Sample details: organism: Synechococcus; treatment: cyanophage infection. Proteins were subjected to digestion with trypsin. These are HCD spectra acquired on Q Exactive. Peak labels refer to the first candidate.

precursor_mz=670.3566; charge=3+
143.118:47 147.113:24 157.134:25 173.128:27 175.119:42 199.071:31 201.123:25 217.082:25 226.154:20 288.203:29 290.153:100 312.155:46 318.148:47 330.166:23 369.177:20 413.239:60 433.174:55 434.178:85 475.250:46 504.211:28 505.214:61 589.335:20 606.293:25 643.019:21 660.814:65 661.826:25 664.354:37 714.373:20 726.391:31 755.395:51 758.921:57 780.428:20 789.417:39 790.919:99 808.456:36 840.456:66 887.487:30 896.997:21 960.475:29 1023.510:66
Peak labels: 175.12 y1, 199.07 b2-18, 217.08 b2, 312.16 b3-18, 330.17 b3, 589.34 y5, 664.35 parent-18^3+, 726.39 y6, 755.40 y13^2+, 758.92 y14-64^2+, 790.92 y14^2+, 808.46 y15-64^2+, 840.46 y15^2+, 897.00 y16^2+
Candidate peptides:
1. ESLVAARPQM(+15.99)IAHLDSVR, probability 0.90
PTMs: oxidation on M10; Molecular formula: C85H145N27O27S; Theoretical neutral mass: 2008.0524 Da; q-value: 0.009; Observed mass: 2008.048 Da; Residues whose order the peaks leave open: E1-S2, A6-A12, L14-V17